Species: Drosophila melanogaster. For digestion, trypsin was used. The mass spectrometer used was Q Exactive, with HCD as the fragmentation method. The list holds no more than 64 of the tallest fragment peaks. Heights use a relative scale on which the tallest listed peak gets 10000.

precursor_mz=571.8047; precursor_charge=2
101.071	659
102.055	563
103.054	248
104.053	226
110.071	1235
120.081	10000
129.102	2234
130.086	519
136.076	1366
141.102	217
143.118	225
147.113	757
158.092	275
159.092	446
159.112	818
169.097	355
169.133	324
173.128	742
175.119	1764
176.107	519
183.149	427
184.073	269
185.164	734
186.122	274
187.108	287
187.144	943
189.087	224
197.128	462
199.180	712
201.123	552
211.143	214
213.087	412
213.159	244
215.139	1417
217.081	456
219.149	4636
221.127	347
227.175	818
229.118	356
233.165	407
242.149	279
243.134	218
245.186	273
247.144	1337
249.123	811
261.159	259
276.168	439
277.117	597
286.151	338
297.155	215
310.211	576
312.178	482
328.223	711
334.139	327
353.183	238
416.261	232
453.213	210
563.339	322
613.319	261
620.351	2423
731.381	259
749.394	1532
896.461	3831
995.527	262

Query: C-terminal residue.
R = arginine.

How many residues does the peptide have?
9 residues in total.

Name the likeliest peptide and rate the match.
FVFEGFLQR
Estimated probability: 99%

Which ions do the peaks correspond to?
101.071  imm. Q
102.055  imm. E
120.081  imm. F
158.092  y1-NH3
175.119  y1
219.149  a2
233.165  internal FL-CO
242.149  internal LQ
247.144  b2
249.123  internal FE-CO
261.159  internal FL
277.117  internal FE
286.151  y2-NH3
334.139  internal FEG
416.261  y3
620.351  y5
731.381  y6-H2O
749.394  y6
896.461  y7
995.527  y8

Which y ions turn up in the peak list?
y1, y3, y5, y6, y7 and y8.

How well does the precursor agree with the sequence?
Compared with the calculated m/z (571.8033), the error amounts to +2.5 ppm.